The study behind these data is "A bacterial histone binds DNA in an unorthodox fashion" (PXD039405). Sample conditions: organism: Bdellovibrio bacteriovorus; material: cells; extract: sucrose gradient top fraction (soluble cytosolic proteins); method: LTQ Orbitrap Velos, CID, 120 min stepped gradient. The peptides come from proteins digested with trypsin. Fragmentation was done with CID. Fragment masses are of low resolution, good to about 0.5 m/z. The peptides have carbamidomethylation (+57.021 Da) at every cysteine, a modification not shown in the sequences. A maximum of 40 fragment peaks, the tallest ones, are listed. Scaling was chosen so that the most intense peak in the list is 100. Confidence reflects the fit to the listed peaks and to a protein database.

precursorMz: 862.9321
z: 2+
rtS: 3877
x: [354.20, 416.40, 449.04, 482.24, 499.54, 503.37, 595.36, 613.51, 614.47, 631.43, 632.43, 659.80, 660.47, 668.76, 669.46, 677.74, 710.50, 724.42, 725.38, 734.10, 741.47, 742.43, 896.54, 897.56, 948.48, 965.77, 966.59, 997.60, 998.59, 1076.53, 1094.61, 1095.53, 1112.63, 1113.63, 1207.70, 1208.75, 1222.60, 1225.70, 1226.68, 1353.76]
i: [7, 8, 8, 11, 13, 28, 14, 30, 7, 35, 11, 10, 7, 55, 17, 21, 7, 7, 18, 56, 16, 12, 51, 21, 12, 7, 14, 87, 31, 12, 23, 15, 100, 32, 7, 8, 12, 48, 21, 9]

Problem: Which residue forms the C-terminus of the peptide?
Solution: Arginine (R)

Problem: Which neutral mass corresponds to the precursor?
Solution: Taking the proton mass 1.00728 off the m/z and then multiplying by 2 gives 1723.850 Da.

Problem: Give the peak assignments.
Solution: [(1112.63, "y(9)"), (997.60, "y(8)"), (734.10, "y(12)²⁺"), (896.54, "y(7)"), (1225.70, "y(10)"), (631.43, "y(5)"), (1113.63, "y(9) M+1"), (998.59, "y(8) M+1"), (503.37, "y(4)"), (1094.61, "b(9)"), (677.74, "y(11)²⁺"), (1226.68, "y(10) M+1"), (897.56, "y(7) M+1"), (741.47, "y(6)-H2O"), (1095.53, "b(9) M+1"), (595.36, "b(5)-H2O"), (966.59, "b(8)"), (499.54, "y(8)²⁺"), (948.48, "b(8)-H2O"), (1076.53, "b(9)-H2O"), (1222.60, "b(10)"), (632.43, "y(5) M+1"), (482.24, "b(4)-H2O"), (1353.76, "y(11)"), (1208.75, "y(10)-NH3"), (416.40, "y(3)"), (449.04, "y(7)²⁺"), (354.20, "b(3)-H2O"), (710.50, "b(6)-H2O"), (1207.70, "y(10)-H2O")]

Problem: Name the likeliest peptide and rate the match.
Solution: EEIQLDTHQQSQLR
Probability correct: 99%
Could also be: none found

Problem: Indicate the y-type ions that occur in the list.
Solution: y3, y4, y5, y7, y8, y9, y10, y11 and y12.

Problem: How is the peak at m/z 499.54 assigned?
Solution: That's y(8)²⁺ at m/z 499.54, in other words the last 8 residues (THQQSQLR), charge 2+.

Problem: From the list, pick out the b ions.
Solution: b8, b9 and b10.